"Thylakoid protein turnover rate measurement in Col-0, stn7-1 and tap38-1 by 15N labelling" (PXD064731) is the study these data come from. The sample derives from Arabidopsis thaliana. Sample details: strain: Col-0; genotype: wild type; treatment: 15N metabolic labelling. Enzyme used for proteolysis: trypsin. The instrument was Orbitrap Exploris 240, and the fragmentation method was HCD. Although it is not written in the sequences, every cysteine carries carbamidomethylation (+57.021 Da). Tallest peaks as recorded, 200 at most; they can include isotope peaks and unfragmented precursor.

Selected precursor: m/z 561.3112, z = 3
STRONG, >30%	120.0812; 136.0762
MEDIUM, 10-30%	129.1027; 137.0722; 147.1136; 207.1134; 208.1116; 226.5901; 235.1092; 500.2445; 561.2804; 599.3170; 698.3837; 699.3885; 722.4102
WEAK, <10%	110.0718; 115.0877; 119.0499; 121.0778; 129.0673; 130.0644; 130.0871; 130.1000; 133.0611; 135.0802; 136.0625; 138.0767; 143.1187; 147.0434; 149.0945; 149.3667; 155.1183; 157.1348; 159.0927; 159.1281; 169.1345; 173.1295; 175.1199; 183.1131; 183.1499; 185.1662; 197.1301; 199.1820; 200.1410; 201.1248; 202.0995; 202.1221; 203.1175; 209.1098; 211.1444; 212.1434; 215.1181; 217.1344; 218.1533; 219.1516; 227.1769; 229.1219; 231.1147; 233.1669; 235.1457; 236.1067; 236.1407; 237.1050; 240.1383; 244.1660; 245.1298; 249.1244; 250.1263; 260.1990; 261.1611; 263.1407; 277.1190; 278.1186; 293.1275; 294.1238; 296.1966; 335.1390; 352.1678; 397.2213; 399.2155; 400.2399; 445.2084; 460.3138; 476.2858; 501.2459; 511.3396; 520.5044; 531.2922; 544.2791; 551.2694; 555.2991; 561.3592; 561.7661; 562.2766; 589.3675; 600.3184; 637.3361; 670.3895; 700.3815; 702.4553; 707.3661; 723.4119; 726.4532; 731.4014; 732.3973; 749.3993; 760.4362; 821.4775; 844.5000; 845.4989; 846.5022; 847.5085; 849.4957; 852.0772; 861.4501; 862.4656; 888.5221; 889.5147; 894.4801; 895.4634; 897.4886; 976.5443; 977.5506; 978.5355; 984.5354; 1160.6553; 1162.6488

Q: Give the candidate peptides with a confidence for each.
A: RIDDVVYVFDLSIK, 99%

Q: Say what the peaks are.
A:
136.0762,imm Y
120.0812,imm F
599.3170,b5
698.3837,b6
722.4102,y6
129.1027,y1-H2O
500.2445,b4
699.3885,b6 isotope
147.1136,y1
600.3184,b5 isotope
861.4501,b7
821.4775,y7
984.5354,y8
723.4119,y6 isotope
501.2459,b4 isotope
130.0871,y1-NH3
260.1990,y2
460.3138,y4
670.3895,a6